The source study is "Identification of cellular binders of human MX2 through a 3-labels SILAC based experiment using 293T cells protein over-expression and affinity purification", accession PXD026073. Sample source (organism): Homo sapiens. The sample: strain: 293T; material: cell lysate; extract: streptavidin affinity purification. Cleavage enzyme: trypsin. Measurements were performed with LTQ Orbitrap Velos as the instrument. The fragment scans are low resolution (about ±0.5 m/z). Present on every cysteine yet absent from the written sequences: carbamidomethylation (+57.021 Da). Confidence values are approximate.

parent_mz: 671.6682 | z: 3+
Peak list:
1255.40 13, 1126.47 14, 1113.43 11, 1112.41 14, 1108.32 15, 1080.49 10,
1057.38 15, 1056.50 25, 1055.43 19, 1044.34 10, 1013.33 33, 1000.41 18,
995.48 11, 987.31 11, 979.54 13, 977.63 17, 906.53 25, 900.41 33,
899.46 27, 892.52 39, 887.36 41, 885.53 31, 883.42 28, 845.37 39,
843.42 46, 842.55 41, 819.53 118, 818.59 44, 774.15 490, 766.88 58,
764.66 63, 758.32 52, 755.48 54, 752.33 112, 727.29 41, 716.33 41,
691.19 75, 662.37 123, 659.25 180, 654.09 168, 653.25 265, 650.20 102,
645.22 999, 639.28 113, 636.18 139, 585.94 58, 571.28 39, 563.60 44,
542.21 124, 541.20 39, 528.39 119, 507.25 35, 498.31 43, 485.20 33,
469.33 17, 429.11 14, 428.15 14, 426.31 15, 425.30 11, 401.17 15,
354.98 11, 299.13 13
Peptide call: ELQNTVSQLLESEGWNR(+10.01) (very strong, 99%)
Mods: a heavy SILAC label on R17; Elemental formula: C79[13C]6H135N21[15N]4O31; Calculated mass: 2011.9839 Da; Precursor error: -0.5 ppm; Intensity explained: 16%; Bond coverage: 5 of 16; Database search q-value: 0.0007; From protein: tRNA methyltransferase 10 homolog C (TRMT10C, Q7L0Y3); Residues: 219-235; Precursor neutral mass: 2011.983 Da; Order taken from the database: E1-Q8, S12-E13, G14-R17
Annotated peaks:
b9-H2O²⁺: 498.31
b9²⁺: 507.25
y4: 542.21
y5-H2O: 653.25
b13-H2O²⁺: 727.29
y6: 758.32
b8-NH3: 883.42
y7: 887.36
b8: 900.41
y8: 1000.41
b9: 1013.33